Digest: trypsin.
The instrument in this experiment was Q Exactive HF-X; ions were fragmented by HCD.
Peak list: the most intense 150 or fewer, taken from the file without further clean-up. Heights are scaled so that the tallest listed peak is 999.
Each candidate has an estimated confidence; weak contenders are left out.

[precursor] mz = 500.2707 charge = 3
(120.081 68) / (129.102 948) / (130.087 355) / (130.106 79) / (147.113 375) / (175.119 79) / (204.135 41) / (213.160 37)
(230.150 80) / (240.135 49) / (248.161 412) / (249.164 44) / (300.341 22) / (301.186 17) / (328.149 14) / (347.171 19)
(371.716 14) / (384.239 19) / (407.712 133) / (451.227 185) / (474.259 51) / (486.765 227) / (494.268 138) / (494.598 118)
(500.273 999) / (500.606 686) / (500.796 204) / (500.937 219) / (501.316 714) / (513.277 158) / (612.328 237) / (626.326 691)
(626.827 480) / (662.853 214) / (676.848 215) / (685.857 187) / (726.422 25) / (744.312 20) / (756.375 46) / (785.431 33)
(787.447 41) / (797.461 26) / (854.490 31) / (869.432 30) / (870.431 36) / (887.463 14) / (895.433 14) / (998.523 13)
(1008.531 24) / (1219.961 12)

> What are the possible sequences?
{"INREENLRPETK": "confident, 99%"}

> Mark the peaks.
y1 (147.113) | y2 (248.161) | y4 (474.259) | b3 (384.239) | b4 (513.277) | b6 (756.375) | b10²⁺ (626.326) | b11²⁺ (676.848) | y1-H2O (129.102) | y1-NH3 (130.087) | y2-H2O (230.150) | y6-NH3 (726.422) | b8-NH3 (1008.531) | prec-H2O³⁺ (494.268) | prec³⁺ (500.273) | PET internal (328.149) | y1-H2O M+1 (130.106) | y2 M+1 (249.164) | prec-H2O³⁺ M+1 (494.598) | prec³⁺ M+1 (500.606) | prec³⁺ M+2 (500.937) | b10²⁺ M+1 (626.827)

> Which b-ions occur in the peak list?
b3, b4, b6, b10 and b11.

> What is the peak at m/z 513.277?
m/z 513.277: b4, the first 4 residues (INRE), charge 1+.